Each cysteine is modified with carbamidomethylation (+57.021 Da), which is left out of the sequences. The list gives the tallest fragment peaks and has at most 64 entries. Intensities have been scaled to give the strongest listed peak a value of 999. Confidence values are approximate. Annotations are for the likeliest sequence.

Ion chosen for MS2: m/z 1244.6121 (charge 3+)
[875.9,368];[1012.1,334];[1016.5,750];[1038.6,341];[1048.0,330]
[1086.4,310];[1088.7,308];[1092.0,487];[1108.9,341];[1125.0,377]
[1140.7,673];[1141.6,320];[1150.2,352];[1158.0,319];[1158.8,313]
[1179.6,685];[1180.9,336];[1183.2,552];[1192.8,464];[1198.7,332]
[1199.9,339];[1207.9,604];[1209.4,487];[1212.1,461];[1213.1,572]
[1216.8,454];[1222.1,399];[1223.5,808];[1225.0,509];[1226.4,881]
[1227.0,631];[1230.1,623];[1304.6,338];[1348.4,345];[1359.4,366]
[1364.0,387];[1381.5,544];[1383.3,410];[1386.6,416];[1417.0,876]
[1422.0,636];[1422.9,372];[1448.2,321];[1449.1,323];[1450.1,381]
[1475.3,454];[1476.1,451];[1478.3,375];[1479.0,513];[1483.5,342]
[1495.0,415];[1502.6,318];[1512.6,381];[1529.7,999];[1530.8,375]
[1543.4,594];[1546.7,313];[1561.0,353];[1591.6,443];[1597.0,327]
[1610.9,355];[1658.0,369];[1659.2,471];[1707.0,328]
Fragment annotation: y10+ (1016.5); y12+ +EA (1216.8); y14+ +AE (1417.0); y15+ +I (1529.7); y16+ +K (1658.0); y21++ (1086.4); y28++ (1450.1); y29++ +G (1478.3); y15+ 13C (1530.8); y16+ 13C (1659.2)
Best match: GMAEMQKGGVIMDVINAEQAKIAEEAGAVAVMALER isolated at M+1
Posterior probability: 55%
Other candidates: GMAEMQKGGVIMDVINAEQ[Deamidated]AKIAEEAGAVAVMALER, 15%; GMAEMQKGGVIMDVIN[Deamidated]AEQAKIAEEAGAVAVMALER, 10%; something else, 20%
Protein's organism: Bacillus subtilis

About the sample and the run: Species of origin: Bacillus subtilis subsp. subtilis str. 168. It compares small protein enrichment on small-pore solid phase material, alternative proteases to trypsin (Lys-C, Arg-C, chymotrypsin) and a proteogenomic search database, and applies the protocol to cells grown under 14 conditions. The sample: strain: 168 trp+; material: cells (intracellular proteins); extract: Arg-C digest; method: LTQ Orbitrap Elite, CID. The protein sample was treated with trypsin for digestion. Frag. method: CID. Low-resolution MS/MS; allow 0.5 m/z on fragment masses.